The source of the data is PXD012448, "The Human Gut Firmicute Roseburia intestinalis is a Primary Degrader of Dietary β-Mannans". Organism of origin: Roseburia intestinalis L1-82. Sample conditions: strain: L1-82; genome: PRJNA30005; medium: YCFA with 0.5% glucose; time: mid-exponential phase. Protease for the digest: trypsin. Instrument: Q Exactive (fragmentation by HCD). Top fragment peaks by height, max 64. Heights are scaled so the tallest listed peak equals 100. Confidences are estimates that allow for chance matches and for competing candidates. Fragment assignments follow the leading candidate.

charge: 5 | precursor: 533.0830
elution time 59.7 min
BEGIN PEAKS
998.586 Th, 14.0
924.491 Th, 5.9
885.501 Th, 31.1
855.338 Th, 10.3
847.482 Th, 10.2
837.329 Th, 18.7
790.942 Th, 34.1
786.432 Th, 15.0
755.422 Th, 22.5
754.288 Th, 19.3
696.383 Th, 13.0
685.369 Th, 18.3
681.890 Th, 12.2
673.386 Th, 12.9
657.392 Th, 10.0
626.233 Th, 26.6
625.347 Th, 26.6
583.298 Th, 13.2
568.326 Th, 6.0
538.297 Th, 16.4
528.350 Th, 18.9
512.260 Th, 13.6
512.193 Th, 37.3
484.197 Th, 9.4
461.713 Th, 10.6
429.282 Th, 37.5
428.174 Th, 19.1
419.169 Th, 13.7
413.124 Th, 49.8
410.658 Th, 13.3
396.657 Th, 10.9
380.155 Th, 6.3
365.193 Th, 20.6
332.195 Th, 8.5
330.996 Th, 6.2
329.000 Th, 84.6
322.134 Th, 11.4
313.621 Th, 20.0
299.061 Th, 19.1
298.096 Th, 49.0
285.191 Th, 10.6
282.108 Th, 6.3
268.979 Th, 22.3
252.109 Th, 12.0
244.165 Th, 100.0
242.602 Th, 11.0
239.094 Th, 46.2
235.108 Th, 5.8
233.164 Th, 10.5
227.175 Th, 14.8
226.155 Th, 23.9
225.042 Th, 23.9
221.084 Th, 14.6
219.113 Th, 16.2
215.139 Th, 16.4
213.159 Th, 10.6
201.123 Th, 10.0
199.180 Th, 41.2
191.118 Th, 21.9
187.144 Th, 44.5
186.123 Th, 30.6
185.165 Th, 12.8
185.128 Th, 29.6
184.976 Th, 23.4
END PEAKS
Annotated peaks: 244.165 is y2, 413.124 is b3, 298.096 is b2, 187.144 is internal TI-CO, 199.180 is internal II-CO, 429.282 is y4, 512.193 is b4, 790.942 is y14^2, 885.501 is y8, 186.123 is internal GK, 185.128 is internal IA, 625.347 is y11^2, 626.233 is b5, 226.155 is y2-H2O, 755.422 is y13^2, 191.118 is internal AF-CO, 365.193 is internal INH, 313.621 is b5^2, 754.288 is b6, 428.174 is b7^2, 528.350 is y5, 837.329 is b7-H2O, 215.139 is internal TI, 219.113 is internal AF, 786.432 is y7, 227.175 is internal II, 998.586 is y9, 419.169 is b7-H2O^2, 512.260 is internal FINH, 185.165 is internal IV-CO, 681.890 is y12^2, 252.109 is internal NH, 213.159 is internal IV, 285.191 is internal VGK, 855.338 is b7, 847.482 is y15^2, 657.392 is y6, 484.197 is a4, 332.195 is internal IAF, 568.326 is y10^2
Candidates, best first:
1) C[+57.0215]HDVNQTIIAFINHIVEEVGKPK | high, 99%
Formula: C118H189N33O35S | Precursor error: +1.6 ppm | Matched intensity: 69% | From protein: Polyribonucleotide nucleotidyltransferase (pnp, C7GDJ9) | Observed mass: 2660.379 Da